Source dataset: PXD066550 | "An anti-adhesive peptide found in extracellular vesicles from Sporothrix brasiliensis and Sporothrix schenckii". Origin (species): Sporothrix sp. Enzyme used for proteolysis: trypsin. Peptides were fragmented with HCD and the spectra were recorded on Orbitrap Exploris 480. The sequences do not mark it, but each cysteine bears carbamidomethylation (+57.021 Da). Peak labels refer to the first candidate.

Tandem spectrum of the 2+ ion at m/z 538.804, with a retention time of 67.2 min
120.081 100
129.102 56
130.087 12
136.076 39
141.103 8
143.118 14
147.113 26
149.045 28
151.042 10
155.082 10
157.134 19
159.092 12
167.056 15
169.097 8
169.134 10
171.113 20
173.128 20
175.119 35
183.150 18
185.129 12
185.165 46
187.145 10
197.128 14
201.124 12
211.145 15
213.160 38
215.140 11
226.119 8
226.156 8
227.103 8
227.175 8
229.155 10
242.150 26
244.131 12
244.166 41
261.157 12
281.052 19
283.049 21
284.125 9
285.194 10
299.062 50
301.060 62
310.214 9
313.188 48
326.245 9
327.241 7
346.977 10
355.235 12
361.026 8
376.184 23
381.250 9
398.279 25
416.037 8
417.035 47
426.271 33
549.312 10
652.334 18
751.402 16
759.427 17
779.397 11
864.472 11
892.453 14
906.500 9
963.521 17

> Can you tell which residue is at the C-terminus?
K (lysine).

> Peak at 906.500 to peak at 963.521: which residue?
Gap of 57.021 observed, consistent with residue mass 57.021 for glycine (G).

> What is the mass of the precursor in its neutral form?
M = (m/z − 1.00728) × 2 = 1075.593 Da.

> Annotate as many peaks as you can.
F immonium 120.08; y1-H2O 129.10; y1-NH3 130.09; a2 143.12; y1 147.11; b2 171.11; y2-H2O 226.16; y2 244.17; y7 759.43; y8 906.50; y9 963.52

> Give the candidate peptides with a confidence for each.
IGFSTDVLPK (confidence 99%)